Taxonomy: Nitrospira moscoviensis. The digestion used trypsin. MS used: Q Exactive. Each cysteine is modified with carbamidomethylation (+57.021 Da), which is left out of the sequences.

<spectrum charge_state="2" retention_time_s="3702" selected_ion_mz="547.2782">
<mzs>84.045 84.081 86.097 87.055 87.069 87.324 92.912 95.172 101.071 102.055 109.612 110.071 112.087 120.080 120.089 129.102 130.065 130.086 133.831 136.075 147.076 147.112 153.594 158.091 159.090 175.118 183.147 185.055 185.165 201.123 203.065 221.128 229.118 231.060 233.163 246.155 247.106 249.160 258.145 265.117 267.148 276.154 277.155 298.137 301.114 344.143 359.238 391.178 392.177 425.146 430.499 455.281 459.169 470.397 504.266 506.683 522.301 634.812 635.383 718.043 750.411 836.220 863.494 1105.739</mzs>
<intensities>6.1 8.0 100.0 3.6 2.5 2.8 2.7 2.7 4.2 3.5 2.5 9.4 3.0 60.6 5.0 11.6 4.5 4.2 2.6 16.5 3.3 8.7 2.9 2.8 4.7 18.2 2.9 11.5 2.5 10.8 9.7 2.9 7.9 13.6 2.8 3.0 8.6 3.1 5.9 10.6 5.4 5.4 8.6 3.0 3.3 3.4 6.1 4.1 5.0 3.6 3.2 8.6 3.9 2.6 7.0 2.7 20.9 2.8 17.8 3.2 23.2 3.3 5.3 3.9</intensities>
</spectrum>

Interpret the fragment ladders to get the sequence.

The precursor ion (m/z 547.2782, charge 2+) has a neutral mass of 1092.542 Da.

y ladder as read from the C-terminus, with water plus a proton (19.018) as the base:
y1 175.118: +156.100 = R
y2 246.155: +71.037 = A
y3 359.238: +113.083 = L/I
y4 522.301: +163.063 = Y
y5 635.383: +113.082 = L/I
y6 750.411: +115.028 = D
y7 863.494: +113.083 = L/I
Remaining mass between the last y ion and MH+: 230.06 = a gap consistent with D + D

The b ions, taken from the N-terminus, build up from a proton (1.007):
b2 231.060: +230.053 = a gap consistent with D + D
b3 344.143: +113.083 = L/I
b4 459.169: +115.026 = D

Combined: <230.053>LDLYLAR. These steps give only the mass of each gap. Leu and Ile weigh the same, so both are written L.

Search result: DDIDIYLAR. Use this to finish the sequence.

230.053: DD, 230.054 by calculation
Total: 1092.545 Da calculated, 1092.542 Da from the precursor.

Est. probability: 99%
Interpreted peaks: 86.097 is immonium L/I; 112.087 is immonium R-NH3; 136.075 is immonium Y; 158.091 is y1-NH3; 175.118 is y1; 201.123 is internal-DI-CO; 203.065 is a2; 229.118 is internal-DI; 231.060 is b2; 246.155 is y2; 249.160 is internal-IY-CO; 277.155 is internal-IY; 344.143 is b3; 359.238 is y3; 392.177 is internal-DIY; 459.169 is b4; 522.301 is y4; 635.383 is y5; 750.411 is y6; 863.494 is y7